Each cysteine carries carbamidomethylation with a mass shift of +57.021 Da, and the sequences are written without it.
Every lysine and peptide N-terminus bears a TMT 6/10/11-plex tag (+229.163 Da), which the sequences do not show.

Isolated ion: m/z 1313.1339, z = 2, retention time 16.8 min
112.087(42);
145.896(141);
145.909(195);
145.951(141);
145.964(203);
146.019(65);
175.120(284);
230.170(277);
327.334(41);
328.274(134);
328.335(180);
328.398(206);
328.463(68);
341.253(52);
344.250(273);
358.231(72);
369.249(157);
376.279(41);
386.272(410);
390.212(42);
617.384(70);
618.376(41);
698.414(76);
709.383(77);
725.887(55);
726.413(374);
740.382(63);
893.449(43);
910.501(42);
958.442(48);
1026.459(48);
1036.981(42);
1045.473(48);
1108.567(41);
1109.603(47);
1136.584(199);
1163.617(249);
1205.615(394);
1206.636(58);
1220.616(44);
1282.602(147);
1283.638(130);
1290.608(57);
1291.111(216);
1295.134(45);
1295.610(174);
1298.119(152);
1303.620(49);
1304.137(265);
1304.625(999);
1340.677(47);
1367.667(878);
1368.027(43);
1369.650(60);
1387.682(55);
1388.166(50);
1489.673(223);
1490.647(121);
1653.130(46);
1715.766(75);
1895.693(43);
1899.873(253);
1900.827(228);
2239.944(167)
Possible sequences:
- RPGGEPSPEGTTGQSYNQYSQR, probability 0.90
Formula: C107[13C]4H170N33[15N]O40 | Precursor mass error: +4.4 ppm | Explained intensity: 39% | Bonds covered: 8 of 21 | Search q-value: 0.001 | Protein: Fibronectin (FN1, P02751) | Position in protein: 2426-2447 | Observed mass: 2624.253 Da | Residues whose order the peaks leave open: P2-E5, P6-S7, P8-E9, G10-Q14, Y16-Y19, S20-Q21
Identified fragments: {"immonium R-NH3": 112.087, "y(1)": 175.120, "cleaved tag": 230.170, "b(1)": 386.272, "y(3)": 390.212, "a(5)": 698.414, "b(5)-NH3": 709.383, "b(5)": 726.413, "b(7)": 910.501, "y(7)": 958.442, "y(8)": 1045.473, "b(9)": 1136.584, "p-H2O 2+": 1304.137, "p-NH3 2+": 1304.625, "y(13)": 1489.673, "y(15)": 1715.766, "y(17)": 1899.873}

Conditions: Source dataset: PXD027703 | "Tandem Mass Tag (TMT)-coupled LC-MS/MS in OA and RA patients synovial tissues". The sample derives from Homo sapiens. Synovial tissue lysed in SDT buffer (SDS, Tris, DTT), trypsin digestion, TMT labelling, high pH reversed-phase fractionation into fractions, LC-MS/MS on Q Exactive. Experimental condition: run type: fraction series; material: synovial tissue; mixed groups: rheumatoid arthritis pools and osteoarthritis pools; extract: high pH reversed-phase peptide fraction. Proteins were subjected to digestion with trypsin. Mass spectrometer: Q Exactive. Fragmentation method: HCD.